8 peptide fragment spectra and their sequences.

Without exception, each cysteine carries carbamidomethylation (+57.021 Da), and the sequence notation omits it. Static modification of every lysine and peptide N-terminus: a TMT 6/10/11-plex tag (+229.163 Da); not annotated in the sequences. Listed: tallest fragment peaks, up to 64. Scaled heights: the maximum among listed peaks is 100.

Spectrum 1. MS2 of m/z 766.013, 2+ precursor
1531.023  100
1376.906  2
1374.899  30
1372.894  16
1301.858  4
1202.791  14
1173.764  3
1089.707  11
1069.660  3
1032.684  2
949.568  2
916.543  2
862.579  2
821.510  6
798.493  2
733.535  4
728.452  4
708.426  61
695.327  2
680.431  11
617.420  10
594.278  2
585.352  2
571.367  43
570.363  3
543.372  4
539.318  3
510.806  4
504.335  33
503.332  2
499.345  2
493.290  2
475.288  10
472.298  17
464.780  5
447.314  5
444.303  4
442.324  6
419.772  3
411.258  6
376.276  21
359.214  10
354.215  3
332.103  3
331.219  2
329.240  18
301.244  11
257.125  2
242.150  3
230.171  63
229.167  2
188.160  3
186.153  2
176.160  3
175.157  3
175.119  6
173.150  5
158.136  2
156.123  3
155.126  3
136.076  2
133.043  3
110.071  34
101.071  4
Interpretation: VIGGLEKK
Match probability: 90%
Intensity explained: 39% | Cleavages seen: 6 of 7
Matched peaks:
1531.023  100 "precursor"
1376.906  2 "?"
1374.899  30 "?"
1372.894  16 "?"
1301.858  4 "?"
1202.791  14 "y7"
1173.764  3 "?"
1089.707  11 "y6"
1069.660  3 "?"
1032.684  2 "y5"
949.568  2 "?"
916.543  2 "?"
862.579  2 "y3"
821.510  6 "?"
798.493  2 "b6"
733.535  4 "y2"
728.452  4 "?"
708.426  61 "?"
695.327  2 "?"
680.431  11 "?"
617.420  10 "?"
594.278  2 "?"
585.352  2 "?"
571.367  43 "?"
570.363  3 "?"
543.372  4 "?"
539.318  3 "?"
510.806  4 "?"
504.335  33 "?"
503.332  2 "?"
499.345  2 "b3"
493.290  2 "?"
475.288  10 "?"
472.298  17 "?"
464.780  5 "?"
447.314  5 "?"
444.303  4 "?"
442.324  6 "b2"
419.772  3 "?"
411.258  6 "?"
376.276  21 "y1"
359.214  10 "?"
354.215  3 "?"
332.103  3 "?"
331.219  2 "?"
329.240  18 "b1"
301.244  11 "a1"
257.125  2 "?"
242.150  3 "?"
230.171  63 "tag ion"
229.167  2 "?"
188.160  3 "?"
186.153  2 "?"
176.160  3 "?"
175.157  3 "?"
175.119  6 "?"
173.150  5 "?"
158.136  2 "?"
156.123  3 "?"
155.126  3 "?"
136.076  2 "?"
133.043  3 "?"
110.071  34 "?"
101.071  4 "?"

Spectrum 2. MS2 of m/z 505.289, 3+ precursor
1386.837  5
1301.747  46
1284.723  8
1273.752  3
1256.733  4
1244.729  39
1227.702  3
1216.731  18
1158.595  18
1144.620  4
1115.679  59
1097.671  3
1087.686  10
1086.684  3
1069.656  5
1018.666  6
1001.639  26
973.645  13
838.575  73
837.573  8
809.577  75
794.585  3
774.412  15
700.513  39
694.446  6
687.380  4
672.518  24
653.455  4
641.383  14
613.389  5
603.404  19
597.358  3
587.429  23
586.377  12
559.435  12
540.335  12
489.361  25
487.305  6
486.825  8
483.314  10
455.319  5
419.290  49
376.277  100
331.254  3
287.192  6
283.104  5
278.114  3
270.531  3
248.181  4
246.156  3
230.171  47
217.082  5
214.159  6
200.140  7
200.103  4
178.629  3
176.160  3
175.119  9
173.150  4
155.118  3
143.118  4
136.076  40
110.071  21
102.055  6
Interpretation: GPVGTVSEAQLAR
Match probability: 90%
Intensity explained: 13% | Cleavages seen: 8 of 12
Matched peaks:
1386.837  5 "?"
1301.747  46 "?"
1284.723  8 "?"
1273.752  3 "?"
1256.733  4 "?"
1244.729  39 "?"
1227.702  3 "?"
1216.731  18 "?"
1158.595  18 "?"
1144.620  4 "?"
1115.679  59 "?"
1097.671  3 "?"
1087.686  10 "?"
1086.684  3 "?"
1069.656  5 "?"
1018.666  6 "?"
1001.639  26 "?"
973.645  13 "?"
838.575  73 "?"
837.573  8 "?"
809.577  75 "?"
794.585  3 "?"
774.412  15 "y7"
700.513  39 "?"
694.446  6 "?"
687.380  4 "y6"
672.518  24 "?"
653.455  4 "?"
641.383  14 "b5"
613.389  5 "a5"
603.404  19 "?"
597.358  3 "?"
587.429  23 "?"
586.377  12 "?"
559.435  12 "?"
540.335  12 "b4"
489.361  25 "?"
487.305  6 "?"
486.825  8 "?"
483.314  10 "b3"
455.319  5 "a3"
419.290  49 "?"
376.277  100 "?"
331.254  3 "?"
287.192  6 "b1"
283.104  5 "?"
278.114  3 "?"
270.531  3 "?"
248.181  4 "?"
246.156  3 "y2"
230.171  47 "tag ion"
217.082  5 "?"
214.159  6 "?"
200.140  7 "?"
200.103  4 "?"
178.629  3 "?"
176.160  3 "?"
175.119  9 "y1"
173.150  4 "?"
155.118  3 "?"
143.118  4 "?"
136.076  40 "?"
110.071  21 "?"
102.055  6 "imm E"

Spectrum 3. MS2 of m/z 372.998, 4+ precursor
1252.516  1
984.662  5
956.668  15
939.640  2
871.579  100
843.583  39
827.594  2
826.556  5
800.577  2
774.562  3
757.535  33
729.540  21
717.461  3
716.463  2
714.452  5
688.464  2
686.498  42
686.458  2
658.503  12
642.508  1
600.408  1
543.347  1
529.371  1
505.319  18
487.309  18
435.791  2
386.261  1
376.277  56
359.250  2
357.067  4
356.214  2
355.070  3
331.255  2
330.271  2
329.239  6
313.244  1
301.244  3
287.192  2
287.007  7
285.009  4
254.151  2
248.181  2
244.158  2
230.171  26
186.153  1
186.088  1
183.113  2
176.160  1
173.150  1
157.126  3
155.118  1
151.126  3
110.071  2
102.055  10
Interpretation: VKANLEK
Match probability: 99%
Intensity explained: 84% | Cleavages seen: 6 of 6
Matched peaks:
1252.516  1 "?"
984.662  5 "b5"
956.668  15 "a5"
939.640  2 "?"
871.579  100 "b4"
843.583  39 "a4"
827.594  2 "?"
826.556  5 "?"
800.577  2 "?"
774.562  3 "?"
757.535  33 "b3"
729.540  21 "a3"
717.461  3 "?"
716.463  2 "?"
714.452  5 "?"
688.464  2 "?"
686.498  42 "b2"
686.458  2 "?"
658.503  12 "a2"
642.508  1 "?"
600.408  1 "?"
543.347  1 "internal KAN"
529.371  1 "?"
505.319  18 "y2"
487.309  18 "y2-H2O"
435.791  2 "?"
386.261  1 "?"
376.277  56 "y1"
359.250  2 "y1-NH3"
357.067  4 "?"
356.214  2 "?"
355.070  3 "?"
331.255  2 "?"
330.271  2 "?"
329.239  6 "b1"
313.244  1 "?"
301.244  3 "a1"
287.192  2 "?"
287.007  7 "?"
285.009  4 "?"
254.151  2 "?"
248.181  2 "?"
244.158  2 "y2-H2O^2+"
230.171  26 "tag ion"
186.153  1 "?"
186.088  1 "internal AN"
183.113  2 "?"
176.160  1 "?"
173.150  1 "?"
157.126  3 "?"
155.118  1 "?"
151.126  3 "?"
110.071  2 "?"
102.055  10 "imm E"

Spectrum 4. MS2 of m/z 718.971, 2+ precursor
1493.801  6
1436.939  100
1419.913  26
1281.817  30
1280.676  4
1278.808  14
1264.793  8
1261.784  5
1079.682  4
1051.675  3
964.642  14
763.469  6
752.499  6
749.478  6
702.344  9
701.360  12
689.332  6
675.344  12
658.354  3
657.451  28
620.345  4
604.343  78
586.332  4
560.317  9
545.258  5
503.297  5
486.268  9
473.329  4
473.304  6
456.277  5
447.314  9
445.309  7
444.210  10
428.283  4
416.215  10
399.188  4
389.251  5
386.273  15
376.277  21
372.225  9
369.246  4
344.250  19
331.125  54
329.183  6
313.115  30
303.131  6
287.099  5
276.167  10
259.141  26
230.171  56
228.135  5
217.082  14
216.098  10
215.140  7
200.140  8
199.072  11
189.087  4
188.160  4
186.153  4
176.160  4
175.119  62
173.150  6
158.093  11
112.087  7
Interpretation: RSPPIPLAK
Match probability: 90%
Intensity explained: 31% | Cleavages seen: 5 of 8
Matched peaks:
1493.801  6 "?"
1436.939  100 "precursor"
1419.913  26 "?"
1281.817  30 "?"
1280.676  4 "?"
1278.808  14 "?"
1264.793  8 "?"
1261.784  5 "?"
1079.682  4 "?"
1051.675  3 "y8"
964.642  14 "y7"
763.469  6 "b5-NH3"
752.499  6 "?"
749.478  6 "?"
702.344  9 "?"
701.360  12 "?"
689.332  6 "?"
675.344  12 "?"
658.354  3 "?"
657.451  28 "y4"
620.345  4 "?"
604.343  78 "?"
586.332  4 "?"
560.317  9 "?"
545.258  5 "?"
503.297  5 "?"
486.268  9 "?"
473.329  4 "?"
473.304  6 "b2"
456.277  5 "b2-NH3"
447.314  9 "y2"
445.309  7 "a2"
444.210  10 "?"
428.283  4 "?"
416.215  10 "?"
399.188  4 "?"
389.251  5 "?"
386.273  15 "b1"
376.277  21 "y1"
372.225  9 "?"
369.246  4 "?"
344.250  19 "?"
331.125  54 "?"
329.183  6 "?"
313.115  30 "?"
303.131  6 "?"
287.099  5 "?"
276.167  10 "?"
259.141  26 "?"
230.171  56 "tag ion"
228.135  5 "?"
217.082  14 "?"
216.098  10 "?"
215.140  7 "?"
200.140  8 "?"
199.072  11 "?"
189.087  4 "?"
188.160  4 "?"
186.153  4 "?"
176.160  4 "?"
175.119  62 "?"
173.150  6 "?"
158.093  11 "?"
112.087  7 "imm R-NH3"

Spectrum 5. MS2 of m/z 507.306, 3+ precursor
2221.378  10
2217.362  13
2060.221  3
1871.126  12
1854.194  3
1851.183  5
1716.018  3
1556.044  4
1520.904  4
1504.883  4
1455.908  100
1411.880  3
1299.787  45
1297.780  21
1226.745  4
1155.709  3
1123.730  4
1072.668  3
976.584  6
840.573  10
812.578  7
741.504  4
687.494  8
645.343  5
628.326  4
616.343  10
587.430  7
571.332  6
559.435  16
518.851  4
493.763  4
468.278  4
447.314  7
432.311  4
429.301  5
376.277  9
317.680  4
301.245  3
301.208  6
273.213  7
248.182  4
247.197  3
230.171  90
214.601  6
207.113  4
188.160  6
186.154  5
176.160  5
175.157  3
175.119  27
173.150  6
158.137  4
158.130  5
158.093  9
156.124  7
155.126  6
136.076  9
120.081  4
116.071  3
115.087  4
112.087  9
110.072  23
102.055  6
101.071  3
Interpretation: AM[Oxidation]KVPVSTGR
Match probability: 90%
Intensity explained: 28% | Cleavages seen: 4 of 9
Matched peaks:
2221.378  10 "?"
2217.362  13 "?"
2060.221  3 "?"
1871.126  12 "?"
1854.194  3 "?"
1851.183  5 "?"
1716.018  3 "?"
1556.044  4 "?"
1520.904  4 "?"
1504.883  4 "?"
1455.908  100 "?"
1411.880  3 "?"
1299.787  45 "?"
1297.780  21 "?"
1226.745  4 "?"
1155.709  3 "y9-CH4SO"
1123.730  4 "b7-CH4SO"
1072.668  3 "y8"
976.584  6 "?"
840.573  10 "b4-CH4SO"
812.578  7 "?"
741.504  4 "b3-CH4SO"
687.494  8 "?"
645.343  5 "?"
628.326  4 "?"
616.343  10 "y6"
587.430  7 "?"
571.332  6 "?"
559.435  16 "?"
518.851  4 "?"
493.763  4 "?"
468.278  4 "?"
447.314  7 "?"
432.311  4 "?"
429.301  5 "?"
376.277  9 "?"
317.680  4 "?"
301.245  3 "?"
301.208  6 "b1"
273.213  7 "a1"
248.182  4 "?"
247.197  3 "?"
230.171  90 "tag ion"
214.601  6 "?"
207.113  4 "?"
188.160  6 "?"
186.154  5 "?"
176.160  5 "?"
175.157  3 "?"
175.119  27 "y1"
173.150  6 "?"
158.137  4 "?"
158.130  5 "?"
158.093  9 "y1-NH3"
156.124  7 "?"
155.126  6 "?"
136.076  9 "?"
120.081  4 "?"
116.071  3 "?"
115.087  4 "?"
112.087  9 "imm R-NH3"
110.072  23 "?"
102.055  6 "?"
101.071  3 "?"

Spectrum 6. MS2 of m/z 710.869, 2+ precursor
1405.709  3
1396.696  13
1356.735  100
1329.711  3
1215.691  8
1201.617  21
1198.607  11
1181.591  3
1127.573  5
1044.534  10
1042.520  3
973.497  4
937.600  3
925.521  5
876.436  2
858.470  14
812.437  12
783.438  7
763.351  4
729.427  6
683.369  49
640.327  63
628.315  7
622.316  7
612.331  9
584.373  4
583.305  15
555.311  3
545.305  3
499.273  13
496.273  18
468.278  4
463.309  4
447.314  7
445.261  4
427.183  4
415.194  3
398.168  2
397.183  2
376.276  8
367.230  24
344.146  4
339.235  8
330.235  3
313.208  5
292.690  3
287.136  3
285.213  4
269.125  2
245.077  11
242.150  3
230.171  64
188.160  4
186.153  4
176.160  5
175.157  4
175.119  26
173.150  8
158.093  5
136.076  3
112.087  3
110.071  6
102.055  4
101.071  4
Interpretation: M[Oxidation]ADEAILQER
Match probability: 90%
Intensity explained: 28% | Cleavages seen: 7 of 9
Matched peaks:
1405.709  3 "?"
1396.696  13 "?"
1356.735  100 "?"
1329.711  3 "?"
1215.691  8 "?"
1201.617  21 "?"
1198.607  11 "?"
1181.591  3 "?"
1127.573  5 "?"
1044.534  10 "y9"
1042.520  3 "?"
973.497  4 "y8"
937.600  3 "?"
925.521  5 "b7-CH4SO"
876.436  2 "b6"
858.470  14 "y7"
812.437  12 "b6-CH4SO"
783.438  7 "?"
763.351  4 "b5"
729.427  6 "y6"
683.369  49 "?"
640.327  63 "?"
628.315  7 "b4-CH4SO"
622.316  7 "?"
612.331  9 "?"
584.373  4 "?"
583.305  15 "?"
555.311  3 "?"
545.305  3 "y4"
499.273  13 "b3-CH4SO"
496.273  18 "?"
468.278  4 "?"
463.309  4 "?"
447.314  7 "?"
445.261  4 "?"
427.183  4 "?"
415.194  3 "y3-NH3"
398.168  2 "?"
397.183  2 "?"
376.276  8 "?"
367.230  24 "?"
344.146  4 "?"
339.235  8 "?"
330.235  3 "?"
313.208  5 "?"
292.690  3 "?"
287.136  3 "y2-NH3"
285.213  4 "?"
269.125  2 "?"
245.077  11 "?"
242.150  3 "?"
230.171  64 "tag ion"
188.160  4 "?"
186.153  4 "?"
176.160  5 "?"
175.157  4 "?"
175.119  26 "y1"
173.150  8 "?"
158.093  5 "y1-NH3"
136.076  3 "?"
112.087  3 "imm R-NH3"
110.071  6 "?"
102.055  4 "imm E"
101.071  4 "imm Q"

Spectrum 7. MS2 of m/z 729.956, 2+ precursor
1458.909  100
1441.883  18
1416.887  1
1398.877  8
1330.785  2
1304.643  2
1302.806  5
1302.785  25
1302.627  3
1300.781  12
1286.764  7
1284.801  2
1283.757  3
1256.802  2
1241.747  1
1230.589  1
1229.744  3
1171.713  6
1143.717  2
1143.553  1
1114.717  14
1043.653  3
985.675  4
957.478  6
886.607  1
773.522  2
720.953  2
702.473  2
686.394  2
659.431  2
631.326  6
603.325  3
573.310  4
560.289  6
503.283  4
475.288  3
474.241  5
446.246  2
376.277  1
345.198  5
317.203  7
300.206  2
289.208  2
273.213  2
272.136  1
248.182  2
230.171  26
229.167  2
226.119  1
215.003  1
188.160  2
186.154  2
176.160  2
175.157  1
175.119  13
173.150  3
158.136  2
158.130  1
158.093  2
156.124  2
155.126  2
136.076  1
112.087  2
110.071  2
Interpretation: DEVIKQLR
Match probability: 99%
Intensity explained: 56% | Cleavages seen: 7 of 7
Matched peaks:
1458.909  100 "precursor"
1441.883  18 "?"
1416.887  1 "?"
1398.877  8 "?"
1330.785  2 "?"
1304.643  2 "?"
1302.806  5 "?"
1302.785  25 "?"
1302.627  3 "?"
1300.781  12 "?"
1286.764  7 "?"
1284.801  2 "b7"
1283.757  3 "?"
1256.802  2 "a7"
1241.747  1 "?"
1230.589  1 "?"
1229.744  3 "?"
1171.713  6 "b6"
1143.717  2 "a6"
1143.553  1 "?"
1114.717  14 "y7"
1043.653  3 "b5"
985.675  4 "y6"
957.478  6 "?"
886.607  1 "y5"
773.522  2 "y4"
720.953  2 "precursor-H2O^2+"
702.473  2 "?"
686.394  2 "b4"
659.431  2 "?"
631.326  6 "?"
603.325  3 "?"
573.310  4 "b3"
560.289  6 "?"
503.283  4 "?"
475.288  3 "?"
474.241  5 "b2"
446.246  2 "a2"
376.277  1 "?"
345.198  5 "b1"
317.203  7 "a1"
300.206  2 "?"
289.208  2 "?"
273.213  2 "?"
272.136  1 "?"
248.182  2 "?"
230.171  26 "tag ion"
229.167  2 "?"
226.119  1 "?"
215.003  1 "?"
188.160  2 "?"
186.154  2 "?"
176.160  2 "?"
175.157  1 "?"
175.119  13 "y1"
173.150  3 "?"
158.136  2 "?"
158.130  1 "?"
158.093  2 "y1-NH3"
156.124  2 "?"
155.126  2 "?"
136.076  1 "?"
112.087  2 "imm R-NH3"
110.071  2 "?"

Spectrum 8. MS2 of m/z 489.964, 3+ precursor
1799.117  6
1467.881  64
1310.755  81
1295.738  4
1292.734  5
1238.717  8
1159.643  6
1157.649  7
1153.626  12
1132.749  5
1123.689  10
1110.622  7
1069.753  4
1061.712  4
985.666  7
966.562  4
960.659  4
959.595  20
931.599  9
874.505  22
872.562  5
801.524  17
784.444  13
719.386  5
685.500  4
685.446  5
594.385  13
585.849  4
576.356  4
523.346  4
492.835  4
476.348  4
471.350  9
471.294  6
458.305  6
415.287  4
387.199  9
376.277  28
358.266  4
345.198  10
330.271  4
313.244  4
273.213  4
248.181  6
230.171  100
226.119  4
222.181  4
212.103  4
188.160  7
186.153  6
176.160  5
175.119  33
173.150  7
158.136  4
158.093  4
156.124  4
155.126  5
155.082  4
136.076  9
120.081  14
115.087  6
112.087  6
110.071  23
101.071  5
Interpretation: DGKDAFK
Match probability: 90%
Intensity explained: 37% | Cleavages seen: 4 of 6
Matched peaks:
1799.117  6 "?"
1467.881  64 "precursor"
1310.755  81 "?"
1295.738  4 "?"
1292.734  5 "?"
1238.717  8 "?"
1159.643  6 "?"
1157.649  7 "?"
1153.626  12 "?"
1132.749  5 "?"
1123.689  10 "y6"
1110.622  7 "?"
1069.753  4 "?"
1061.712  4 "?"
985.666  7 "?"
966.562  4 "?"
960.659  4 "?"
959.595  20 "?"
931.599  9 "?"
874.505  22 "b4"
872.562  5 "?"
801.524  17 "?"
784.444  13 "?"
719.386  5 "?"
685.500  4 "?"
685.446  5 "?"
594.385  13 "y3"
585.849  4 "?"
576.356  4 "?"
523.346  4 "y2"
492.835  4 "?"
476.348  4 "?"
471.350  9 "?"
471.294  6 "?"
458.305  6 "?"
415.287  4 "?"
387.199  9 "?"
376.277  28 "y1"
358.266  4 "y1-H2O"
345.198  10 "b1"
330.271  4 "?"
313.244  4 "?"
273.213  4 "?"
248.181  6 "?"
230.171  100 "tag ion"
226.119  4 "?"
222.181  4 "?"
212.103  4 "?"
188.160  7 "?"
186.153  6 "?"
176.160  5 "?"
175.119  33 "?"
173.150  7 "?"
158.136  4 "?"
158.093  4 "?"
156.124  4 "?"
155.126  5 "?"
155.082  4 "?"
136.076  9 "?"
120.081  14 "imm F"
115.087  6 "?"
112.087  6 "?"
110.071  23 "?"
101.071  5 "?"

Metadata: The biological source of the sample is Homo sapiens. The enzyme used for digestion was trypsin. Instrument | Q Exactive HF-X. Multiply charged fragments may be listed at their singly charged m/z, since the data were charge-deconvoluted.